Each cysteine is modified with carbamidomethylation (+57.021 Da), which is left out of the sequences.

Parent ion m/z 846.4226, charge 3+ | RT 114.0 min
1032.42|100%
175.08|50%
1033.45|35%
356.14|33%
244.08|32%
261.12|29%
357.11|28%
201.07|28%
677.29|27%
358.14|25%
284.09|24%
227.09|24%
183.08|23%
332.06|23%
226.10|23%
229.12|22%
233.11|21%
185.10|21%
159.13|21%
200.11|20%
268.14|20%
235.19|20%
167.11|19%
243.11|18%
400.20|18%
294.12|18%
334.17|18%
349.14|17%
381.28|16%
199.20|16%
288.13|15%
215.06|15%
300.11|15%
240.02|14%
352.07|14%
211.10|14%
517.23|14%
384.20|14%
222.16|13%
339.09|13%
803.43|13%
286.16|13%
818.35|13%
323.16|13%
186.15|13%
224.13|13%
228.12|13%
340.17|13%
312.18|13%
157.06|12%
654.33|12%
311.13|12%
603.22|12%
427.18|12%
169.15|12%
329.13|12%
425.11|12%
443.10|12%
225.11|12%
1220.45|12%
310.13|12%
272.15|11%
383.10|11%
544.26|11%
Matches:
#1 AKQDLEMEALTFKPEEWGMKR: fairly confident, 90%
PTMs: none | Elemental formula: C112H177N29O34S2 | Calculated monoisotopic mass: 2536.2454 Da | Matched intensity: 32% | Cleavages seen: 6 of 20 | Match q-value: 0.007 | Protein: NADH-quinone oxidoreductase subunit C/D (nuoC, Q8XCW9) | Residues: 188-208 | Neutral mass: 2536.246 Da | Residues whose order the peaks leave open: A1-K2, Q3-D4, L5-T11, F12-K13, P14-E16, W17-K20
Fragment annotation: 157.06 y1-H2O, 159.13 W immonium, 175.08 y1, 183.08 b2-NH3, 200.11 b2, 222.16 b4^2+, 286.16 y2-NH3, 300.11 a3, 310.13 b3-H2O, 311.13 b3-NH3, 425.11 b4-H2O, 443.10 b4, 654.33 y10^2+, 677.29 y5, 1032.42 y8, 1033.45 y8 iso1

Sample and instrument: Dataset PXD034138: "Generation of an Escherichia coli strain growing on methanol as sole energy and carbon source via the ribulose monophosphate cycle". The analysed material came from Escherichia coli. The study compares the proteome of an ancestral methanol-dependent Escherichia coli strain (BW25113 ΔfrmA ΔtpiA expressing mdh, hps and phi) grown on methanol plus pyruvate with that of an evolved synthetic methylotroph grown on methanol alone. Five biological replicate cultures per strain were harvested at mid-exponential phase and analysed by label-free proteomics. Conditions of this sample: material: cells. The digestion used trypsin. Instrument = Orbitrap Fusion Lumos. Fragment tolerance: 0.5 m/z.